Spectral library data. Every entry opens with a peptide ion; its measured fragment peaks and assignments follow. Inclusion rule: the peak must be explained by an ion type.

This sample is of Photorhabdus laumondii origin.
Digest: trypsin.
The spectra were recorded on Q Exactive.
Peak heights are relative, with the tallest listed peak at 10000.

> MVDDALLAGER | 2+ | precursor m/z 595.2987
86.097 : 868 = immonium L/I
104.053 : 3335 = immonium M
175.119 : 1055 = y1
187.071 : 137 = DA internal
187.108 : 291 = VD-CO internal
203.122 : 10000 = a2
215.103 : 125 = VD internal
231.062 : 162 = DD internal
231.117 : 2273 = b2
298.214 : 112 = ALL internal
300.156 : 190 = DAL internal
302.099 : 817 = DDA internal
330.130 : 337 = VDD internal
344.155 : 131 = y3-NH3
346.144 : 441 = b3
361.183 : 1047 = y3
401.167 : 289 = VDDA internal
415.185 : 620 = DDAL internal
432.221 : 2019 = y4
461.170 : 355 = b4
504.213 : 124 = a5
528.273 : 262 = y5-NH3
532.207 : 253 = b5
545.305 : 2659 = y5
645.295 : 148 = b6
658.389 : 2207 = y6
729.426 : 2000 = y7
844.453 : 1676 = y8
941.469 : 266 = y9-H2O
959.481 : 7803 = y9
1058.549 : 1284 = y10
Match confidence: 99%